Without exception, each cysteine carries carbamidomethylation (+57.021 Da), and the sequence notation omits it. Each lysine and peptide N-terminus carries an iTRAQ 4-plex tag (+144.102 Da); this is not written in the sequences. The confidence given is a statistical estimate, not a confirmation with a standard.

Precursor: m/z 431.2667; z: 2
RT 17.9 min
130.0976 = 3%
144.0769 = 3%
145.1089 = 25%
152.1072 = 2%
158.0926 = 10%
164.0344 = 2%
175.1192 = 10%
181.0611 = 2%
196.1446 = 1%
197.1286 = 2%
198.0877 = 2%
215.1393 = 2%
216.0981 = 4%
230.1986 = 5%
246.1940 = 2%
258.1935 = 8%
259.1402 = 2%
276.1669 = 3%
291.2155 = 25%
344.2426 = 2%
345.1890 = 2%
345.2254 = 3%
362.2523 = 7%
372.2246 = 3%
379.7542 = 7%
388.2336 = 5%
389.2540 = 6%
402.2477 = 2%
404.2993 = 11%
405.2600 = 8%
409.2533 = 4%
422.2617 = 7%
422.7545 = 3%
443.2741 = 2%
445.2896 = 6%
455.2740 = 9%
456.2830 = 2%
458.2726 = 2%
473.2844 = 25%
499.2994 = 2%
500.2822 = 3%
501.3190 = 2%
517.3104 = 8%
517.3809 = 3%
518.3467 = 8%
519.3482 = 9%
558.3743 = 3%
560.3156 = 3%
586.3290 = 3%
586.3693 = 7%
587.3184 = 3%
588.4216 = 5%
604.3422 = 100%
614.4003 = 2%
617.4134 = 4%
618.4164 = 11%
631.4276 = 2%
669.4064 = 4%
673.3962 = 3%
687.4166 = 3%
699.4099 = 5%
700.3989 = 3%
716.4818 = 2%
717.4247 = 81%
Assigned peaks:
175.1192 → y(1) +R
276.1669 → y(2) +T
389.2540 → y(3) +I
517.3104 → y(5) +GA
604.3422 → y(6) +S
258.1935 → b(1) +L
345.2254 → b(2) +S
402.2477 → b(3) +G
473.2844 → b(4) +A
586.3693 → b(5) +I
687.4166 → b(6) +T
158.0926 → y(1)-17
259.1402 → y(2)-17
372.2246 → y(3)-17
499.2994 → y(5)-18
500.2822 → y(5)-17
586.3290 → y(6)-18
587.3184 → y(6)-17
455.2740 → b(4)-18
669.4064 → b(6)-18
230.1986 → a(1)
445.2896 → a(4)
558.3743 → a(5)
422.2617 → parent-18^2+
422.7545 → parent-17^2+
197.1286 → int IT-18
198.0877 → int SGA-18
215.1393 → int IT
216.0981 → int SGA
145.1089 → whole tag
Proposed sequence: LSGAITR
Posterior probability: 40%
Not ruled out: LSGATIR (confidence 35%)
The order of two neighbouring residues is in doubt.

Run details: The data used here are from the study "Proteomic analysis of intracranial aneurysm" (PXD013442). Organism(s): Homo sapiens. Recorded for this sample: material: brain vessel tissue; groups in itraq mix: control and three intracranial aneurysm subgroups (pooled). Protease used: trypsin. Fragmentation was carried out by HCD, with LTQ Orbitrap as the instrument.